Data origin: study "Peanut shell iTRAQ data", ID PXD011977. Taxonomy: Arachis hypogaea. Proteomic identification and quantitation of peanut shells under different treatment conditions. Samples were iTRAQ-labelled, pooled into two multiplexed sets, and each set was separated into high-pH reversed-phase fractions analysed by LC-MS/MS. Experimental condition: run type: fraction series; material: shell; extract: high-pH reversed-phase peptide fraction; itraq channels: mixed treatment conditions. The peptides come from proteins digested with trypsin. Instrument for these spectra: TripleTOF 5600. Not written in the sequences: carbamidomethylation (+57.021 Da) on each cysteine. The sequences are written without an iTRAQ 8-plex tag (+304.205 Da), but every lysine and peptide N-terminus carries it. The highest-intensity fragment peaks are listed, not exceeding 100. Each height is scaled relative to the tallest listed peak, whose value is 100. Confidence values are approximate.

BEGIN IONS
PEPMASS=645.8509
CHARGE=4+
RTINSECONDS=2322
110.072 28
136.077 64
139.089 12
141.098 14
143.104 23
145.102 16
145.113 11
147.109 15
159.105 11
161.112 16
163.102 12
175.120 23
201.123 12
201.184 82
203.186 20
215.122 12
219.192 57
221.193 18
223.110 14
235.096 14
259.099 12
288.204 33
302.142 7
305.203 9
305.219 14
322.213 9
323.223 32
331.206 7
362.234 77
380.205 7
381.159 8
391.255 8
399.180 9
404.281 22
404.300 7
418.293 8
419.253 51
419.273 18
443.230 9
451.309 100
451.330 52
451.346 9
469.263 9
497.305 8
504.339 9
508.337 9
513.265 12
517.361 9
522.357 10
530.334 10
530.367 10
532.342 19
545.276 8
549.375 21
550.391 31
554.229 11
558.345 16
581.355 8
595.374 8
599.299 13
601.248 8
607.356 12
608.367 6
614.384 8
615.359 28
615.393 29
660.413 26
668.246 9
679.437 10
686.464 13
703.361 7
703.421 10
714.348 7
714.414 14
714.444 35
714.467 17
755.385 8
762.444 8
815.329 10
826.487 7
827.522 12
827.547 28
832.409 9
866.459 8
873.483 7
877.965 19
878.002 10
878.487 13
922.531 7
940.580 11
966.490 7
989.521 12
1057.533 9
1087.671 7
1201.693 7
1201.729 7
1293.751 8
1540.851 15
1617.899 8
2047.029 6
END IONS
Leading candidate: GPVGVILFNHSDVDFEVK (almost certain)
Modified residues: only the fixed ones | Formula: C105[13C]14H186N28[15N]2O33 | Calculated mass: 2579.4209 Da | Precursor mass error: -18.0 ppm | Intensity explained: 16% | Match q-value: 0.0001 | Order taken from the database: P2-V3, G4-V5, L7-F8, H10-D12, V13-D14, V17-K18
Annotation: 550.39 [y2], 679.44 [y3], 826.49 [y4], 362.23 [b1], 558.35 [b3], 714.44 [b5], 827.52 [b6], 1087.67 [b8], 1201.73 [b9], 1540.85 [b12], 877.97 [b14++], 530.37 [a3], 110.07 [immonium H]